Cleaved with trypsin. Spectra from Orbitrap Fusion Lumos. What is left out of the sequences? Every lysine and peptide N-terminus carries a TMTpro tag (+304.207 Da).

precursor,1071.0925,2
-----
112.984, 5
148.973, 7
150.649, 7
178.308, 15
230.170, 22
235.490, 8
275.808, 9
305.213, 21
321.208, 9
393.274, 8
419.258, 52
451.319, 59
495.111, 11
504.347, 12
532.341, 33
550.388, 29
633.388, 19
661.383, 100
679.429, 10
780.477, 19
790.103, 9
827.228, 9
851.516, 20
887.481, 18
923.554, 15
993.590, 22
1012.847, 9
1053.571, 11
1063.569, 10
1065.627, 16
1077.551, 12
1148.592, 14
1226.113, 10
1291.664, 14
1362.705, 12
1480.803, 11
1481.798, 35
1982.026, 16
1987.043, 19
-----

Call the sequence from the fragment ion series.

Precursor (2+) at m/z 1071.0925: neutral mass 2140.170 Da.

Beginning at water plus a proton (19.018), read the y ions from the C-terminus:
y1 451.319: +432.301 = K(+304.21)
y2 550.388: +99.069 = V
y3 679.429: +129.041 = E
y4 780.477: +101.048 = T
y5 851.516: +71.039 = A
y7 993.590: +142.074 = possibly A + A
y(n) 1480.803: +487.213 = residues left unassigned
Between the last y ion and the whole peptide (MH+): 660.37 = residues left unassigned

Here is the b series, read from the N-terminus and starting from a proton (1.007):
b1 419.258: +418.251 = N with the terminal +304.21
b2 532.341: +113.083 = L/I
b3 661.383: +129.042 = E
b5 887.481: +226.098 = possibly E + P
b6 1077.551: +190.070 = W(+3.99)
b7 1148.592: +71.041 = A

These steps get as far as NLE[226.098]W[+3.9949]A[142.074]ATEVK, leaving the gaps open. L = Leu or Ile.

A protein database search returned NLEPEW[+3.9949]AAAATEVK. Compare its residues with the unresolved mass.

PE accounts for the 226.098 gap (calc. 226.095).
AA accounts for the 142.074 gap (calc. 142.074).
The peptide's calculated mass is 2140.166 Da.

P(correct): 0.90
Peaks accounted for:
661.38	b3
451.32	y1
419.26	b1
532.34	b2
550.39	y2
993.59	y7
305.21	whole tag
851.52	y5
633.39	a3
780.48	y4
887.48	b5
1148.59	b7
1077.55	b6
504.35	a2
1480.80	y11
679.43	y3